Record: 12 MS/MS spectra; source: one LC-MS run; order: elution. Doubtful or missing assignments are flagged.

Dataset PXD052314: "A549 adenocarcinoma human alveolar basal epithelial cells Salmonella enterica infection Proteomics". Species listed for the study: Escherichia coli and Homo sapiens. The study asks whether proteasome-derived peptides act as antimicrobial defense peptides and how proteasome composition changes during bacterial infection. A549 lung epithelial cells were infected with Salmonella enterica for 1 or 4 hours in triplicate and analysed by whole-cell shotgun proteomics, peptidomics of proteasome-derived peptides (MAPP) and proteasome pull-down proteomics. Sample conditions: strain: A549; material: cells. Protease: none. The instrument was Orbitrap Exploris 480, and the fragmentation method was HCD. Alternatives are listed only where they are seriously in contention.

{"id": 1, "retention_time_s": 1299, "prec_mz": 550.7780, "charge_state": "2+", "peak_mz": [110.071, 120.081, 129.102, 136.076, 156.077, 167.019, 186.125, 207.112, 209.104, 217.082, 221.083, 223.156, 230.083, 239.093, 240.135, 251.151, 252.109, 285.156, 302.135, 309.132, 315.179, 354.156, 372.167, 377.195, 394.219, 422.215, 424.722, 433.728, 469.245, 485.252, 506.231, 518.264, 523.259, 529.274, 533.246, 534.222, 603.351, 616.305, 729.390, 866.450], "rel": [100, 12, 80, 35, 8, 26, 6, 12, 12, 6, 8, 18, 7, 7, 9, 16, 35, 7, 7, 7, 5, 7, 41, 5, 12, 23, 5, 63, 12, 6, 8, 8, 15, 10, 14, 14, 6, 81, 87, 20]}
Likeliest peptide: no peptide assigned

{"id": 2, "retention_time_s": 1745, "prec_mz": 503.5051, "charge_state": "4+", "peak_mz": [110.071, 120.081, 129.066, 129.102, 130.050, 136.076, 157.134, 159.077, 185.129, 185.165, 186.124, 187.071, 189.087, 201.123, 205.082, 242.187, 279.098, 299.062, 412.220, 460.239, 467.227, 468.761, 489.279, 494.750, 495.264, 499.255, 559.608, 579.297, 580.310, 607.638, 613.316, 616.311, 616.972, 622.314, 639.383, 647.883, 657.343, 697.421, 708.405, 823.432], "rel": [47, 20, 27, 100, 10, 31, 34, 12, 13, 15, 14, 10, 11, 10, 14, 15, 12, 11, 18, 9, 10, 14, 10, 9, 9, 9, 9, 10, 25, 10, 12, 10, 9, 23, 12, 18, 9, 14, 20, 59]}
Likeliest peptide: none found

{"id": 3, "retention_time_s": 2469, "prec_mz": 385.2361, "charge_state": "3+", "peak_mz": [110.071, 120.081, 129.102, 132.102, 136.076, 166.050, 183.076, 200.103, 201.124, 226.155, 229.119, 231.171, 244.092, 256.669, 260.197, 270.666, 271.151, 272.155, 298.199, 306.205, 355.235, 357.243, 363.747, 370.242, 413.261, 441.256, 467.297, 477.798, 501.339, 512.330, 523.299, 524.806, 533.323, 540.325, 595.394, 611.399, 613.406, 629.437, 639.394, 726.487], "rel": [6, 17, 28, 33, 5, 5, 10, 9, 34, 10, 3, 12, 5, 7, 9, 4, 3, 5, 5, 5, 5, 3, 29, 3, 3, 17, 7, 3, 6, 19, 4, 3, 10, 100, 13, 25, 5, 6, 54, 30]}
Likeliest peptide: AQDIPKLQKL
Confidence: 0.98
Fragment assignments:
| m/z | ion |
|---|---|
| 132.102 | y1 |
| 183.076 | b2-NH3 |
| 200.103 | b2 |
| 260.197 | y2 |
| 355.235 | y6-NH3++ |
| 363.747 | y6++ |
| 370.242 | y3-H2O |
| 467.297 | internal-PKLQ |
| 477.798 | y8++ |
| 501.339 | y4 |
| 533.323 | y9-NH3++ |
| 595.394 | internal-PKLQK |
| 629.437 | y5 |
| 726.487 | y6 |

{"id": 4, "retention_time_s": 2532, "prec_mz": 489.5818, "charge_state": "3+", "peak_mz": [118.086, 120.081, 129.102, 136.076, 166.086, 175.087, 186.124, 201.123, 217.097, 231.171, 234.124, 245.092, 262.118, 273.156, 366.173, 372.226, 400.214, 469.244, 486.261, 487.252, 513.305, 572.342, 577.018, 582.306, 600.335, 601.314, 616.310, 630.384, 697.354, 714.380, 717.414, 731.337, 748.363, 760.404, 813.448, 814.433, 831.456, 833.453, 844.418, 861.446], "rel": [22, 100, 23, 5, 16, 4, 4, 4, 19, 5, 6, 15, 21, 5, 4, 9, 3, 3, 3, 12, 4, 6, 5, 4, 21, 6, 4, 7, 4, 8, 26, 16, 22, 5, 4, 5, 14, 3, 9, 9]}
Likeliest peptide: unidentified

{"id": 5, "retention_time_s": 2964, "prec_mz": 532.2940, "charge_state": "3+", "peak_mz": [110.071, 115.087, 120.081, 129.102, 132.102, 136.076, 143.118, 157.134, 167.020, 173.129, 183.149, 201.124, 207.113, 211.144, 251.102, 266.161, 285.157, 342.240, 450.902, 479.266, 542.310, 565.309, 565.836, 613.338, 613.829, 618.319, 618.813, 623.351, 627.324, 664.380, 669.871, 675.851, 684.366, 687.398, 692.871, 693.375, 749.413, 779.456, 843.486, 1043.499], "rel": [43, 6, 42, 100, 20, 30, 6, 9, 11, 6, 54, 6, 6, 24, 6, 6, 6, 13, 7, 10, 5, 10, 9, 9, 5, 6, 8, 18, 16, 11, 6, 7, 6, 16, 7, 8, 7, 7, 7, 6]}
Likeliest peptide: PLNGLKEEDKEPLI
Confidence: 0.90
Fragment assignments:
| m/z | ion |
|---|---|
| 132.102 | y1 |
| 183.149 | a2 |
| 211.144 | b2 |
| 285.157 | internal-LNG |
| 342.240 | y3 |
| 618.319 | b11-H2O++ |
| 618.813 | b11-NH3++ |
| 627.324 | b11++ |
| 675.851 | b12++ |
| 692.871 | y12++ |
| 693.375 | y12++ iso1 |
| 749.413 | y13++ |

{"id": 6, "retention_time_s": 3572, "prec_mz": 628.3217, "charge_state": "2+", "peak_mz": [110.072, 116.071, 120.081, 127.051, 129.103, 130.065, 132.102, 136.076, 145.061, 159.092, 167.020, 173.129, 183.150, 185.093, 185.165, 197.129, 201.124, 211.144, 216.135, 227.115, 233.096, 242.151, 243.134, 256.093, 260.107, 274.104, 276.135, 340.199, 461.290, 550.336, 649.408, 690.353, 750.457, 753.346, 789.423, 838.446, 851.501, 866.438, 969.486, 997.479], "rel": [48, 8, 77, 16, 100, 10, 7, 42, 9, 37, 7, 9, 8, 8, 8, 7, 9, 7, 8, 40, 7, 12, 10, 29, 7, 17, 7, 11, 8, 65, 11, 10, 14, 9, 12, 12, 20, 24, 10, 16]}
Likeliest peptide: GSEMTTVPLLHA
Confidence: 0.99
Fragment assignments:
| m/z | ion |
|---|---|
| 110.072 | imm H |
| 127.051 | b2-H2O |
| 145.061 | b2 |
| 227.115 | y2 |
| 256.093 | b3-H2O |
| 274.104 | b3 |
| 340.199 | y3 |
| 461.290 | internal-PLLH |
| 550.336 | y5 |
| 649.408 | y6 |
| 750.457 | y7 |
| 851.501 | y8 |

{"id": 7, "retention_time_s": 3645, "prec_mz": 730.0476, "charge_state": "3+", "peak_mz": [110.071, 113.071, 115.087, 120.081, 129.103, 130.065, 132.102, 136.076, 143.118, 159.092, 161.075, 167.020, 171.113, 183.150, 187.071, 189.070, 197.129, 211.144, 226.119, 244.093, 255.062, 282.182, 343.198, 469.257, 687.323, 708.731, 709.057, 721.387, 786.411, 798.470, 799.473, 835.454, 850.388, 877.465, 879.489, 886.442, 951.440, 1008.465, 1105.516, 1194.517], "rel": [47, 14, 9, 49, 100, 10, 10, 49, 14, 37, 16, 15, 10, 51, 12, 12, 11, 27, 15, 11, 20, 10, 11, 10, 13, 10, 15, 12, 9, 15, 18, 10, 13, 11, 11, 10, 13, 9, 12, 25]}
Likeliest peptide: not identified

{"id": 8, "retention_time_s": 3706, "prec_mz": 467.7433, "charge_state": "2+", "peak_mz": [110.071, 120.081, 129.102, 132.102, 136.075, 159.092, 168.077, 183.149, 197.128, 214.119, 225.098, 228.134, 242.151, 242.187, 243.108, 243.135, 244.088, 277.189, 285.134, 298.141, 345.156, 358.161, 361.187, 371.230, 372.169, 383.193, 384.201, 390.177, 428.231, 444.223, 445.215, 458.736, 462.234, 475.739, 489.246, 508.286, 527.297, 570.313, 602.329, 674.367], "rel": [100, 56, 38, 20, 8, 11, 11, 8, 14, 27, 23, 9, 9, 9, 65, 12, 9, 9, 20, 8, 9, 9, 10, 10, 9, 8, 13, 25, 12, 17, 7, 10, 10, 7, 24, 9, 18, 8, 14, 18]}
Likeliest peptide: QGFLVFHS
Confidence: 0.95
Fragment assignments:
| m/z | ion |
|---|---|
| 110.071 | imm H |
| 120.081 | imm F |
| 168.077 | b2-H2O |
| 225.098 | y2-H2O |
| 243.108 | y2 |
| 285.134 | internal-FH |
| 372.169 | y3-H2O |
| 384.201 | internal-VFH |
| 390.177 | y3 |
| 428.231 | b4-H2O |
| 458.736 | parent-H2O++ |
| 489.246 | y4 |
| 527.297 | b5-H2O |
| 602.329 | y5 |
| 674.367 | b6-H2O |

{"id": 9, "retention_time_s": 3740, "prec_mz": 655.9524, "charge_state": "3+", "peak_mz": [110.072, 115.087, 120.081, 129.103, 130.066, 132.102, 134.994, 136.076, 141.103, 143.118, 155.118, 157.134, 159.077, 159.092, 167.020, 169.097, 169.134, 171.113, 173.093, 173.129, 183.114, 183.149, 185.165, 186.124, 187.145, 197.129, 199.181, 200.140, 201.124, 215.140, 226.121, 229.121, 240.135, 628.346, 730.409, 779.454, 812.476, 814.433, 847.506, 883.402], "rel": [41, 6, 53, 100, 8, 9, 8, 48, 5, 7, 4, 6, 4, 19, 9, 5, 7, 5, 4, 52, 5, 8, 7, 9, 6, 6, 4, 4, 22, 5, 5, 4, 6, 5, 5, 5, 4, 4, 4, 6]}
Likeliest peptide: unassigned

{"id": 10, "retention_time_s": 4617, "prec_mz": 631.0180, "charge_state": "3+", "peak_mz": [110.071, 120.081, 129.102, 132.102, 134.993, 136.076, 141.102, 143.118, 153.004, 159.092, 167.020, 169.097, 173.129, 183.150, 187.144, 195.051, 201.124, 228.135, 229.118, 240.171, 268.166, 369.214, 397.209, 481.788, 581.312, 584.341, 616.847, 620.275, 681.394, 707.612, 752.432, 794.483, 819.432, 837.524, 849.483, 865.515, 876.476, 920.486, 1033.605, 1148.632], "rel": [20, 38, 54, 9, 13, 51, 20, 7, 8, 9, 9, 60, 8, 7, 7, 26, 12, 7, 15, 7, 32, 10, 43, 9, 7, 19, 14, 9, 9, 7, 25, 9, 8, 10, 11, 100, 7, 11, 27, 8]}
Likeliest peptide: unidentified

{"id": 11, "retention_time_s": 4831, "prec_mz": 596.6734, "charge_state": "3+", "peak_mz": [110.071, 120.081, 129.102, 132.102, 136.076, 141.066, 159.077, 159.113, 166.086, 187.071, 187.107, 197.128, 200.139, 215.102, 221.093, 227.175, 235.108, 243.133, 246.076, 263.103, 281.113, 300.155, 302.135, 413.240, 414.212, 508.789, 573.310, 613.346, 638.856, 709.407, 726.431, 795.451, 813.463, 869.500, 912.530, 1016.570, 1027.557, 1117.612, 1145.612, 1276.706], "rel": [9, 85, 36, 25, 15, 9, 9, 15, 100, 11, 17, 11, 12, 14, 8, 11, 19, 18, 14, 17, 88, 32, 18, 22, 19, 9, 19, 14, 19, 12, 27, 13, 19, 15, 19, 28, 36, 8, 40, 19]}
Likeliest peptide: ADLLVPTKARFPAFEL
Confidence: 0.90
Fragment assignments:
| m/z | ion |
|---|---|
| 120.081 | imm F |
| 132.102 | y1 |
| 159.077 | a2 |
| 187.071 | b2 |
| 243.133 | y2-H2O |
| 300.155 | b3 |
| 413.240 | b4 |
| 638.856 | y11++ |
| 1276.706 | y11 |
Looks chimeric with: AKLNWLSVDF [z=2] - y1 166.086, b2 200.139, y2 281.113, b5 613.346, b6 726.431, b7 813.463, b8 912.530, b9 1027.557

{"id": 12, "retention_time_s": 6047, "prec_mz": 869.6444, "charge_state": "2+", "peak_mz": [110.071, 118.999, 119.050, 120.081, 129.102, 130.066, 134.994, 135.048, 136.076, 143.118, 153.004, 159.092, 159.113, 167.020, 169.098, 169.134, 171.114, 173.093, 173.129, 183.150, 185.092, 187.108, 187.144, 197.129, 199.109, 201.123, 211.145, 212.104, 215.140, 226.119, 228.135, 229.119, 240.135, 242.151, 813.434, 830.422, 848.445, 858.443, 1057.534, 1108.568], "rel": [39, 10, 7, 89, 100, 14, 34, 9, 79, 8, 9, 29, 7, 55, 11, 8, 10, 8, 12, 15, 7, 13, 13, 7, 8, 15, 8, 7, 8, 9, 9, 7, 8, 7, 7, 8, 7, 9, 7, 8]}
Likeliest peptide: unknown